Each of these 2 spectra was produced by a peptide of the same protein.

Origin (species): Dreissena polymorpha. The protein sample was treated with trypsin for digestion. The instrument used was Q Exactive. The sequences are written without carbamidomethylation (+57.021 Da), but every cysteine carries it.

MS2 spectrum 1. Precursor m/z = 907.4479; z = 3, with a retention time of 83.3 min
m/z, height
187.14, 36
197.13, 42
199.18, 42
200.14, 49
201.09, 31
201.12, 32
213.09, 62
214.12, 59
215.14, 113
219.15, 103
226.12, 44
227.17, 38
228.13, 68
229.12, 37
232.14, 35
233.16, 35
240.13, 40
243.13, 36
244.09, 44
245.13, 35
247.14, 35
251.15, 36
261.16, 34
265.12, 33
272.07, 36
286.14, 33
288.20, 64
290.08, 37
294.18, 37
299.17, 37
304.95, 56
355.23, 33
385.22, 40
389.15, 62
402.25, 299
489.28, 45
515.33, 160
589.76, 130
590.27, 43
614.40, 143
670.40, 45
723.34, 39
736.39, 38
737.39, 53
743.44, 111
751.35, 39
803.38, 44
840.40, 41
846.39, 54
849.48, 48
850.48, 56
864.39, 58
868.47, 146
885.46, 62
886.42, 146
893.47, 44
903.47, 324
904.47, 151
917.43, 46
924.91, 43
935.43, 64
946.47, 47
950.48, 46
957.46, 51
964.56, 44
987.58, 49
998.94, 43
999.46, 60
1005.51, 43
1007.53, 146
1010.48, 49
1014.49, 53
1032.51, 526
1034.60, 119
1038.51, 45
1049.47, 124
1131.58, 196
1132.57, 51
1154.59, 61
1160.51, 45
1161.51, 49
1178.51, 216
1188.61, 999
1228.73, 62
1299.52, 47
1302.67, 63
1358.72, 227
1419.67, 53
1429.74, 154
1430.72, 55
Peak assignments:
288.20: y2 +LR
402.25: y3 +N
515.33: y4 +I
614.40: y5 +V
743.44: y6 +E
903.47: y7 +C
1032.51: y8 +E
1131.58: y9 +V
1188.61: y10 +G
1358.72: y12 +GI
1429.74: y13 +A
893.47: y16(2+) +NEL
247.14: b2 +FV
864.39: b8
935.43: b9 +A
1049.47: b10 +N
1178.51: b11 +E
1419.67: b14 +LAG
385.22: y3-NH3
885.46: y7-H2O
1014.49: y8-H2O
846.39: b8-H2O
917.43: b9-H2O
1160.51: b11-H2O
1161.51: b11-NH3
219.15: a2
200.14: int. IN-CO
201.12: int. LD-CO
215.14: int. EL-CO
228.13: int. IN
229.12: int. LD
243.13: int. EL
244.09: int. NE
272.07: int. EC-H2O
286.14: int. GVE
290.08: int. EC
299.17: int. AGIG
389.15: int. CLD
Top candidate: FVGTCLDAANELAGIGVECEVINLR (99%)

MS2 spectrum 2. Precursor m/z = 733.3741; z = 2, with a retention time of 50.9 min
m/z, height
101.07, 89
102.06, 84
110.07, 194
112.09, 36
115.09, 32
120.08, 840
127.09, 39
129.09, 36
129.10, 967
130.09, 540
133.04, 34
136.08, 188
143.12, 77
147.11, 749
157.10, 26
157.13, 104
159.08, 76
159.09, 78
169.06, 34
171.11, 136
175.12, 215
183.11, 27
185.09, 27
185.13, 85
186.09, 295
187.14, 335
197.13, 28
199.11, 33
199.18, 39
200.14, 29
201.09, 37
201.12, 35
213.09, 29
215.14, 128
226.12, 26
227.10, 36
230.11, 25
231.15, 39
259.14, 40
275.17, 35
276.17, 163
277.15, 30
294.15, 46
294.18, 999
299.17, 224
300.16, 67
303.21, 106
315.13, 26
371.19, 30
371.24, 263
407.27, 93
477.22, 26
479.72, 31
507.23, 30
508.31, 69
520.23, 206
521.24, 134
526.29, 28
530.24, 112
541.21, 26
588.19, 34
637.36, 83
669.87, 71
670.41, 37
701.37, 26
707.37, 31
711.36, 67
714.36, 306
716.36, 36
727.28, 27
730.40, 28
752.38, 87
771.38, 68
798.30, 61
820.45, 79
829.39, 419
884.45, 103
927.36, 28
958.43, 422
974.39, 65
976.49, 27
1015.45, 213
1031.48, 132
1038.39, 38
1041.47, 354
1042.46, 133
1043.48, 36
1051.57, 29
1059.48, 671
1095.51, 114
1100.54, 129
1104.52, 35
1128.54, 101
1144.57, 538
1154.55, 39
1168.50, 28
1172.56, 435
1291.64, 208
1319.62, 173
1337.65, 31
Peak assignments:
147.11: y1 +K
294.18: y2 +F
407.27: y3 +I
508.31: y4 +T
637.36: y5 +E
752.38: y6 +D
1095.51: y9 +PMD
215.14: b2 +TI
371.24: b3 +R
714.36: b6 +PMD
829.39: b7 +D
958.43: b8 +E
479.72: b8(2+)
1059.48: b9 +T
530.24: b9(2+)
1172.56: b10 +I
1319.62: b11 +F
129.10: y1-H2O
130.09: y1-NH3
276.17: y2-H2O
277.15: y2-NH3
197.13: b2-H2O
1041.47: b9-H2O
1042.46: b9-NH3
521.24: b9-H2O(2+)
1154.55: b10-H2O
187.14: a2
1031.48: a9
1144.57: a10
1291.64: a11
588.19: int. PMDDE
102.06: imm. E
112.09: imm. R-NH3
120.08: imm. F
Top candidate: TIRPMDDETIFK (99%)

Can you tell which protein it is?
Pyruvate dehydrogenase E1 component subunit beta (DPMN_000470, A0A9D4MHE8).

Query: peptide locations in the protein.
FVGTCLDAANELAGIGVECEVINLR (245-269), TIRPMDDETIFK (270-281).

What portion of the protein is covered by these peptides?
The sequence coverage is 37 of 360 residues, equal to 10%.